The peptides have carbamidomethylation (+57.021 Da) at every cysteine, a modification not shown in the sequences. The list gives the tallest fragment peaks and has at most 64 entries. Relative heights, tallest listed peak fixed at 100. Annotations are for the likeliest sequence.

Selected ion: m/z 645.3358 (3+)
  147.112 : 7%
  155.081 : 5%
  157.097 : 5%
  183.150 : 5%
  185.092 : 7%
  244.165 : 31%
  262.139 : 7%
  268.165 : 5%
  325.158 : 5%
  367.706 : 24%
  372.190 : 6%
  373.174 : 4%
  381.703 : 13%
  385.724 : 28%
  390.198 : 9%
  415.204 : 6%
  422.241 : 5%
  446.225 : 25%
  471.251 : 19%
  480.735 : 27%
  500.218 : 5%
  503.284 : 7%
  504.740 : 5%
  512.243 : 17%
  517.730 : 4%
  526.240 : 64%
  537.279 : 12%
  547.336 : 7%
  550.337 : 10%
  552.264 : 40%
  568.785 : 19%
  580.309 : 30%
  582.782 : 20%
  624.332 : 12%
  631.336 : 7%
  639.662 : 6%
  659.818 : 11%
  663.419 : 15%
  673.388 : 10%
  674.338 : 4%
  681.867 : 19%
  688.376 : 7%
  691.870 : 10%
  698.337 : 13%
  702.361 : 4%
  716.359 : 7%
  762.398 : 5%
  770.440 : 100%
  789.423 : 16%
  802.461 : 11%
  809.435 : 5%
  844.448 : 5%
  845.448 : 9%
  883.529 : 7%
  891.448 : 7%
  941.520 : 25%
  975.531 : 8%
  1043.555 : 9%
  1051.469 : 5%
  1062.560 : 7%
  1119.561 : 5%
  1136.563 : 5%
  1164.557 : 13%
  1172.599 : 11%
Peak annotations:
* 147.112 = y1
* 262.139 = y2
* 390.198 = y3
* 503.284 = y4
* 673.388 = y6
* 770.440 = y7
* 385.724 = y7^2
* 883.529 = y8
* 1043.555 = y9
* 1172.599 = y10
* 691.870 = y12^2
* 415.204 = b3
* 552.264 = b4
* 325.158 = b5^2
* 762.398 = b6
* 381.703 = b6^2
* 891.448 = b7
* 446.225 = b7^2
* 1051.469 = b8
* 526.240 = b8^2
* 1164.557 = b9
* 582.782 = b9^2
* 659.818 = b11^2
* 716.359 = b12^2
* 372.190 = y3-H2O
* 373.174 = y3-NH3
* 517.730 = b8-NH3^2
* 1136.563 = a9
* 639.662 = precursor-NH3^3
* 155.081 = internal PG
* 268.165 = internal LPG
* 500.218 = internal PLEC
* 624.332 = internal PGLIQD
Candidates:
#1 (+43.01)-TNRHPLECLPGLIQDK 0.99
Monoisotopic mass: 1932.9840 Da
Error: +0.8 ppm
Source protein: Mis18-binding protein 1 (MIS18BP1, Q6P0N0)
Organism: Homo sapiens
Precursor neutral mass: 1932.986 Da
Order not fixed by the main ion series: T1-R3

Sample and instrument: Sample source (organism): Homo sapiens. Recorded for this sample: strain: U2OS; treatment: hydroxyurea; time: 24 h; extract: His10-SUMO-2 conjugate purification (denaturing). The peptides result from digestion with trypsin. Fragmentation: HCD.